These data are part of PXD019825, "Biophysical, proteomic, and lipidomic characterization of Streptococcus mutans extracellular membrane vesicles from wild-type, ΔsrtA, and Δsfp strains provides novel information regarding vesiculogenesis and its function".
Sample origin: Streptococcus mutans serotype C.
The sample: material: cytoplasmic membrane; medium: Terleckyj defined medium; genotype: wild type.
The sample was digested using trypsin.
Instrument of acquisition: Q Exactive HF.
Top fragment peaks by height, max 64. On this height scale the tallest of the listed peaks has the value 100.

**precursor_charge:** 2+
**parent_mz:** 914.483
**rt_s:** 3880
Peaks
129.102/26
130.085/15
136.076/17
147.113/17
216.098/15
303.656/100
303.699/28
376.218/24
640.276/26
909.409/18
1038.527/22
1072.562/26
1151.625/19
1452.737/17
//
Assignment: RFSNIGYSILATEGTAK (confidence 90%)
Mods: none
Molecular formula: C81H130N22O26
Explained intensity: 42%
Bonds covered: 4 of 16
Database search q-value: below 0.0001
Source protein: Carbamoyl phosphate synthase large chain (carB, Q8DUP3)
Position in protein: 956-972
Species: Streptococcus mutans
Residues the ladder does not order: R1-I9, A11-E13, G14-A16
Labelled peaks: y1-H2O 129.10, y1-NH3 130.09, imm Y 136.08, y1 147.11, y4 376.22, b9 1038.53, b10 1151.63, b13 1452.74